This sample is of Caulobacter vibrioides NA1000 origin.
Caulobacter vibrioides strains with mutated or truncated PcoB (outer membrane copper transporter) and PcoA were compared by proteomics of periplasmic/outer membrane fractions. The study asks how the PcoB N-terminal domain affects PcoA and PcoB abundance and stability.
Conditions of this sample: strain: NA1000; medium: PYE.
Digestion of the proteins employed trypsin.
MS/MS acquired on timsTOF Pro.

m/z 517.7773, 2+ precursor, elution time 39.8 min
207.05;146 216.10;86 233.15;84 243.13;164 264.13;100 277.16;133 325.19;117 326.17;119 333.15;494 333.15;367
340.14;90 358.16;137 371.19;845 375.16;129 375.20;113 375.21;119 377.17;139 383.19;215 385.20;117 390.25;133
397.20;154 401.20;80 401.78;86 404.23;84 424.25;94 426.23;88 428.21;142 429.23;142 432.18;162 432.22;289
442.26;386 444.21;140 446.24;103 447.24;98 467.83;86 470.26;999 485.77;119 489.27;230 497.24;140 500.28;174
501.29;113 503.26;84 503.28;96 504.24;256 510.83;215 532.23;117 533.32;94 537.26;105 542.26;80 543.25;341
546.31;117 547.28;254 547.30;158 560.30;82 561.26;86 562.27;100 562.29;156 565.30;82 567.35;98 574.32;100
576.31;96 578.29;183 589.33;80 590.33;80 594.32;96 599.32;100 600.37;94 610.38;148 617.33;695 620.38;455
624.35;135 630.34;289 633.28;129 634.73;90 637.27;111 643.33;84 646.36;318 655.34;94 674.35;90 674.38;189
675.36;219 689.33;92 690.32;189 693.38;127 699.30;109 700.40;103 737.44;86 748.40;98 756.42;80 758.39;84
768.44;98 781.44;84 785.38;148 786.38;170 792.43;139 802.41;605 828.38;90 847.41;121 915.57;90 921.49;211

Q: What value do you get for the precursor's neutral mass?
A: Applying (m/z − 1.00728) × 2 yields 1033.540 Da.

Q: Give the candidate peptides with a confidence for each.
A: IEQVFGQLT (0.95)

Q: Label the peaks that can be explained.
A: {"233.15": "y2+", "243.13": "b2+", "333.15": "FGQ internal", "371.19": "b3+", "375.20": "QVF internal", "401.20": "y4-NH3+", "432.22": "QVFG internal", "442.26": "a4+", "470.26": "b4+", "504.24": "EQVF internal", "547.28": "y5-H2O+", "565.30": "y5+", "589.33": "a5+", "599.32": "b5-H2O+", "617.33": "b5+", "646.36": "y6-H2O+", "674.35": "b6+", "785.38": "b7-NH3+", "792.43": "y7+", "802.41": "b7+"}

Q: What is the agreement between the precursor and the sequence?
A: Theoretical m/z 517.7795; mass error -4.2 ppm.